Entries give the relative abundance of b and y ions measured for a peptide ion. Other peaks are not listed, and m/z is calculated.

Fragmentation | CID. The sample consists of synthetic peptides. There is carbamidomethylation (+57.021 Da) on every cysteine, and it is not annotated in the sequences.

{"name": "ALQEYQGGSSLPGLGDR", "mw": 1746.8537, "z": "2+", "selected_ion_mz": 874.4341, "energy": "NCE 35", "mz": [347.167, 442.230, 460.251, 517.273, 605.293, 614.326, 727.410, 733.352, 782.374, 790.373, 814.442, 847.394, 901.474, 934.427, 958.495, 1015.517, 1021.458, 1134.543, 1143.575, 1306.639, 1401.701, 1435.681], "rel_int": [5, 2, 1, 3, 5, 100, 9, 6, 3, 3, 8, 3, 5, 5, 7, 21, 4, 24, 10, 5, 6, 3], "label": ["y3", "b4", "y4", "y5", "b5", "y6", "y7", "b6", "y15++", "b7", "y8", "b8", "y9", "b9", "y10", "y11", "b10", "b11", "y12", "y13", "b14", "y14"]}

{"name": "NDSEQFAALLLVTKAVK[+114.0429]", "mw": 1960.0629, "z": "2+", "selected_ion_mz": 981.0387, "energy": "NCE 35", "mz": [317.109, 360.224, 431.261, 446.152, 493.324, 549.866, 559.356, 574.210, 620.903, 660.404, 694.437, 721.279, 758.466, 759.472, 765.912, 792.316, 801.430, 822.988, 850.965, 863.353, 866.504, 872.556, 924.017, 985.640, 1089.521, 1098.724, 1169.762, 1202.605, 1240.799, 1301.674, 1387.867, 1402.721, 1515.926, 1530.816, 1601.853, 1700.922], "rel_int": [5, 16, 72, 3, 5, 4, 20, 5, 5, 54, 2, 6, 12, 47, 6, 12, 10, 9, 8, 39, 17, 56, 42, 8, 21, 100, 42, 26, 26, 16, 15, 12, 3, 39, 17, 79], "label": ["b3", "y2", "y3", "b4", "y8++", "y9++", "y4", "b5", "y11++", "y5", "y12++", "b6", "y13++", "y6", "b14++", "b7", "b15++", "y14++", "b16++", "b8", "y15++", "y7", "y16++", "y8", "b10", "y9", "y10", "b11", "y11", "b12", "y12", "b13", "y13", "b14", "b15", "b16"]}

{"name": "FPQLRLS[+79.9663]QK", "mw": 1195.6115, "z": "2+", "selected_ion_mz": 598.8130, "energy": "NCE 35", "mz": [245.128, 275.171, 321.690, 356.181, 373.187, 442.170, 461.731, 476.752, 486.271, 525.279, 555.254, 642.372, 711.355, 755.456, 824.439, 922.455, 952.498, 1049.550, 1050.513], "rel_int": [11, 14, 2, 3, 8, 15, 4, 52, 100, 34, 22, 26, 8, 27, 35, 9, 25, 6, 6], "label": ["b2", "y2", "b5++", "y5++", "b3", "y3", "b7++", "y7++", "b4", "y8++", "y4", "b5", "y5", "b6", "y6", "b7", "y7", "y8", "b8"]}

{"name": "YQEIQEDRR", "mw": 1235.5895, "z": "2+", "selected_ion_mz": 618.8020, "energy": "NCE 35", "mz": [175.119, 292.129, 331.220, 352.178, 408.720, 421.172, 446.247, 473.241, 534.256, 537.270, 575.290, 662.314, 703.348, 791.357, 816.432, 906.384, 945.475, 1062.485], "rel_int": [7, 31, 100, 2, 33, 37, 11, 13, 18, 15, 7, 9, 5, 11, 4, 63, 5, 21], "label": ["y1", "b2", "y2", "y5++", "y6++", "b3", "y3", "y7++", "b4", "y8++", "y4", "b5", "y5", "b6", "y6", "b7", "y7", "b8"]}

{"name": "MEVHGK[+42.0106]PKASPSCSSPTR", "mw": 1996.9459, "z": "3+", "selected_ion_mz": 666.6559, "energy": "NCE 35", "mz": [261.090, 276.167, 354.161, 360.159, 373.219, 411.202, 446.203, 460.251, 475.250, 489.719, 497.218, 510.768, 525.238, 547.283, 554.239, 589.285, 602.811, 637.812, 646.327, 707.314, 722.864, 724.345, 726.342, 751.375, 769.858, 794.346, 813.374, 819.904, 821.397, 861.901, 869.439, 891.399, 912.424, 933.960, 949.492, 978.431, 1020.530, 1049.468, 1107.562, 1204.614, 1274.616], "rel_int": [12, 2, 1, 4, 5, 5, 21, 6, 5, 5, 16, 13, 2, 80, 17, 2, 9, 47, 6, 11, 11, 29, 5, 100, 1, 12, 4, 71, 3, 3, 28, 40, 4, 11, 4, 23, 2, 13, 7, 1, 5], "label": ["b2", "y2", "y6++", "b3", "y3", "b7++", "y8++", "y4", "b8++", "y9++", "b4", "b9++", "y10++", "y5", "b5", "y11++", "b11++", "y12++", "b12++", "y6", "y13++", "b6", "b13++", "y14++", "b14++", "y7", "b15++", "y15++", "b7", "b16++", "y16++", "y8", "b17++", "y17++", "b8", "y9", "b9", "y10", "b10", "b11", "y12"]}

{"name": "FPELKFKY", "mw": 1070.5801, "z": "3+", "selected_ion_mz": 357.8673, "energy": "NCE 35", "mz": [182.081, 229.126, 245.128, 349.715, 374.171, 381.713, 414.237, 445.760, 457.245, 462.763, 487.255, 698.424], "rel_int": [3, 3, 8, 37, 13, 2, 5, 5, 4, 100, 2, 2], "label": ["y1", "y3++", "b2", "y5++", "b3", "b6++", "y6++", "b7++", "y3", "y7++", "b4", "y5"]}

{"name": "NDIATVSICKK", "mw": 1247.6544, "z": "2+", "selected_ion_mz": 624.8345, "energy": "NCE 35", "mz": [230.077, 275.208, 343.161, 367.715, 414.198, 418.239, 435.238, 453.758, 510.300, 515.246, 548.323, 551.782, 567.813, 614.314, 635.354, 701.346, 734.423, 835.471, 906.508, 974.461, 1019.592, 1102.556], "rel_int": [16, 3, 44, 2, 10, 5, 13, 10, 46, 7, 12, 3, 14, 3, 37, 2, 29, 61, 100, 2, 10, 6], "label": ["b2", "y2", "b3", "y6++", "b4", "y7++", "y3", "y8++", "y9++", "b5", "y4", "b10++", "y10++", "b6", "y5", "b7", "y6", "y7", "y8", "b9", "y9", "b10"]}

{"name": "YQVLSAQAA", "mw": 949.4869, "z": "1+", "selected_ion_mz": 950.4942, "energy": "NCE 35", "mz": [292.129, 391.198, 447.220, 504.282, 560.304, 591.314, 659.372, 662.351, 790.409, 861.446], "rel_int": [3, 5, 4, 8, 8, 6, 15, 28, 50, 100], "label": ["b2", "b3", "y5", "b4", "y6", "b5", "y7", "b6", "b7", "b8"]}

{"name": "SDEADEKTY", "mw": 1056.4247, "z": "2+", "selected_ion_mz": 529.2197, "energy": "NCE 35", "mz": [182.081, 203.066, 283.129, 328.150, 332.109, 388.159, 403.146, 411.224, 428.190, 438.683, 485.704, 518.173, 540.266, 647.216, 655.293, 726.330, 775.310, 855.373, 876.358, 970.400], "rel_int": [37, 34, 28, 2, 26, 1, 26, 29, 13, 14, 2, 14, 28, 23, 79, 72, 37, 53, 100, 2], "label": ["y1", "b2", "y2", "y5++", "b3", "b7++", "b4", "y3", "y7++", "b8++", "y8++", "b5", "y4", "b6", "y5", "y6", "b7", "y7", "b8", "y8"]}